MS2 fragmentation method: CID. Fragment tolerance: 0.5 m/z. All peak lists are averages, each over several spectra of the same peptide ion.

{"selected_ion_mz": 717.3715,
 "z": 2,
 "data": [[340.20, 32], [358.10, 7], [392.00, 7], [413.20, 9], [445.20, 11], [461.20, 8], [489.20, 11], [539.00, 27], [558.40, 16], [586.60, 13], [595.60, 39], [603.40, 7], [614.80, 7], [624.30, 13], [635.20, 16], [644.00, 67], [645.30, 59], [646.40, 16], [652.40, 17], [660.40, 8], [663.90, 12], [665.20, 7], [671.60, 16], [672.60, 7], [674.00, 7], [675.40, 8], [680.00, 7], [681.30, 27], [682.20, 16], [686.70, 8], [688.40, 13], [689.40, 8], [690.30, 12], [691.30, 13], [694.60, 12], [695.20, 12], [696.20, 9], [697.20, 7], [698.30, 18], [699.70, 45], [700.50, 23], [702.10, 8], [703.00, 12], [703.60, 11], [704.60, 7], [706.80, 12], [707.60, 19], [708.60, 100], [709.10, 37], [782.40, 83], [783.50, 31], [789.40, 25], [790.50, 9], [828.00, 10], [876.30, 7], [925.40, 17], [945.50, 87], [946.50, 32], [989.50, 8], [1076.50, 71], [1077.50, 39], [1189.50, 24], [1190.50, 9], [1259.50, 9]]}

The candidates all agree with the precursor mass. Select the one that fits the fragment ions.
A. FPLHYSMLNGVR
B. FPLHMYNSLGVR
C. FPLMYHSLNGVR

Choice C, FPLMYHSLNGVR. Matched b and y fragment ions: 12 for A, 9 for B and 18 for C.

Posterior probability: 99%
Assignments:
m/z 445.20: y4
m/z 558.40: y5
m/z 645.30: y6
m/z 782.40: y7
m/z 392.00: y7^2
m/z 945.50: y8
m/z 1076.50: y9
m/z 539.00: y9^2
m/z 1189.50: y10
m/z 595.60: y10^2
m/z 644.00: y11^2
m/z 358.10: b3
m/z 489.20: b4
m/z 652.40: b5
m/z 789.40: b6
m/z 876.30: b7
m/z 989.50: b8
m/z 1259.50: b11
m/z 340.20: b3-H2O
m/z 461.20: a4
m/z 624.30: a5
m/z 708.60: precursor-H2O^2
m/z 646.40: y6 isotope
m/z 783.50: y7 isotope
m/z 790.50: b6 isotope
m/z 946.50: y8 isotope
m/z 1077.50: y9 isotope
m/z 1190.50: y10 isotope